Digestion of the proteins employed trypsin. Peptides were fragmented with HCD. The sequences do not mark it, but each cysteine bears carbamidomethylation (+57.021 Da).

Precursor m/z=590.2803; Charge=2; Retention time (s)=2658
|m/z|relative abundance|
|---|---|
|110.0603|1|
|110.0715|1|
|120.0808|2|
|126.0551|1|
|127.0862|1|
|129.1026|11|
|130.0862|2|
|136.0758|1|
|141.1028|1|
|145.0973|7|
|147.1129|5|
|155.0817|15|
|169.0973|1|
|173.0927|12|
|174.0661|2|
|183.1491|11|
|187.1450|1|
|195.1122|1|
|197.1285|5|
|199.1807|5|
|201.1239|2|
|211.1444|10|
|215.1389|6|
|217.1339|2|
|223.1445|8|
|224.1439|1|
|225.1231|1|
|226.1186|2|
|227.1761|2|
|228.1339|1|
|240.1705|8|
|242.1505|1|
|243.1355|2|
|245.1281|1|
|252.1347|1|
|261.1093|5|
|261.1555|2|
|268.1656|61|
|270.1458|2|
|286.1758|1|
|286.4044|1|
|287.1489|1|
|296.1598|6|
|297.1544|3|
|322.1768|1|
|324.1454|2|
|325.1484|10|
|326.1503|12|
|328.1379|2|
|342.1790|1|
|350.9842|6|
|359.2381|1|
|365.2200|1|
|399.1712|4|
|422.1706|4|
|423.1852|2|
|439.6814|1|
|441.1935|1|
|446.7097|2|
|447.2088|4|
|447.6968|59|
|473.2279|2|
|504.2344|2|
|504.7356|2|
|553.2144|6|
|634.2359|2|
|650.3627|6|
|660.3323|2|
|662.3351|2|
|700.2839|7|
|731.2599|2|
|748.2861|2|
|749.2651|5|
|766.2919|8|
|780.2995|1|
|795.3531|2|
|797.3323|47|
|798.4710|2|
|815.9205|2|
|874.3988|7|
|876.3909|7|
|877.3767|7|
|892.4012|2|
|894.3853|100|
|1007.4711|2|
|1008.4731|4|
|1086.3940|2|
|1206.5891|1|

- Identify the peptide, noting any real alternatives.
  ATLPPFMCN(deam)K, probability 99%

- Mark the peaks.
  120.0808 Imm-F; 129.1026 y1-H2O; 130.0862 y1-NH3; 145.0973 a2; 147.1129 y1; 155.0817 b2-H2O; 173.0927 b2; 183.1491 int LP-CO; 187.1450 int TL-CO; 195.1122 int PP; 197.1285 int TL-H2O; 211.1444 int LP; 215.1389 int TL; 217.1339 int PF-CO; 245.1281 int PF; 268.1656 b3-H2O; 286.1758 b3; 342.1790 int PPF; 365.2200 b4-H2O; 399.1712 y6^2; 422.1706 y3; 447.6968 y7^2; 504.2344 y8^2; 504.7356 y8^2 isotope; 553.2144 y4; 700.2839 y5; 780.2995 y6-NH3; 797.3323 y6; 894.3853 y7; 1007.4711 y8

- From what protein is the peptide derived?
  Protein SSX2 (SSX2, Q16385), residues 65 to 74.